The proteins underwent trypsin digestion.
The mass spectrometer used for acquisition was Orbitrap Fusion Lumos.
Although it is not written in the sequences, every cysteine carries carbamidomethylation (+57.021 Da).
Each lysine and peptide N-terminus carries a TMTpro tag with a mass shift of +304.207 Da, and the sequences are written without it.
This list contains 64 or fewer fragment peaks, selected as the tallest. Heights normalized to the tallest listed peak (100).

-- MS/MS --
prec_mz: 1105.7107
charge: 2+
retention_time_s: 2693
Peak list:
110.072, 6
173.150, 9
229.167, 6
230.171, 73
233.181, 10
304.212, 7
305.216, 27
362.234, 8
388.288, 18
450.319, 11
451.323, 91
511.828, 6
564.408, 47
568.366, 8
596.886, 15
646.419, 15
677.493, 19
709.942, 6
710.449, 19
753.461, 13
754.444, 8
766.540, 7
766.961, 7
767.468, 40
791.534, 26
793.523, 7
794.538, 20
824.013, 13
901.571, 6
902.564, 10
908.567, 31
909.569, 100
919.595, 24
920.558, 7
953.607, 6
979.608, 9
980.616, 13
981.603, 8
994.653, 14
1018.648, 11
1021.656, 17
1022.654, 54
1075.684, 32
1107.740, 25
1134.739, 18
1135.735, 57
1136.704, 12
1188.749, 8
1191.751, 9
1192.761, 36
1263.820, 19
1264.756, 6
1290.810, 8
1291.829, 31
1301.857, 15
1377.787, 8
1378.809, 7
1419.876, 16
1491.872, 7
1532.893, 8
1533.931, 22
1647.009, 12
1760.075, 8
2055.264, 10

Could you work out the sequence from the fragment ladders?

The neutral mass of the precursor (m/z 1105.7107, 2+) is 2209.407 Da.

y series (read from the C-terminus; start 19.018, water plus a proton):
y1 451.323: +432.305 = K(+304.21)
y2 564.408: +113.085 = L/I
y3 677.493: +113.085 = L/I
y4 791.534: +114.041 = N
y5 919.595: +128.061 = Q
y? 1075.684: +156.089 = a gap that fits R, or G + V (order open)
y? 1301.857: +226.173 = possibly L/I + L/I
Gap between the last y ion and the whole peptide (MH+): 908.56 = an unresolved gap

Starting from a proton (1.007), the b series reads from the N-terminus:
b1 362.234: +361.227 = G with the terminal +304.21
b2 794.538: +432.304 = K(+304.21)
b3 909.569: +115.031 = D
b4 1022.654: +113.085 = L/I
b5 1135.735: +113.081 = L/I
b6 1192.761: +57.026 = G
b7 1291.829: +99.068 = V
b8 1419.876: +128.047 = Q
b9 1533.931: +114.055 = N
b10 1647.009: +113.078 = L/I
MH+ less water exceeds the last b ion by 545.39, corresponding to a gap that fits K(+304.21) + L/I (order open)

It matches GKDLIGVQNLLK, which is 2209.398 Da by calculation. Note that the steps do not separate L from I.

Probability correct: 99%
Labelled peaks:
451.323: y_1
564.408: y_2
677.493: y_3
791.534: y_4
919.595: y_5
1075.684: y_7
1301.857: y_9
362.234: b_1
794.538: b_2
909.569: b_3
1022.654: b_4
1135.735: b_5
1192.761: b_6
596.886: b_6^2
1291.829: b_7
646.419: b_7^2
1419.876: b_8
710.449: b_8^2
1533.931: b_9
767.468: b_9^2
1647.009: b_10
824.013: b_10^2
902.564: y_5-NH3
766.540: a_2
994.653: a_4
1107.740: a_5
305.216: cleaved tag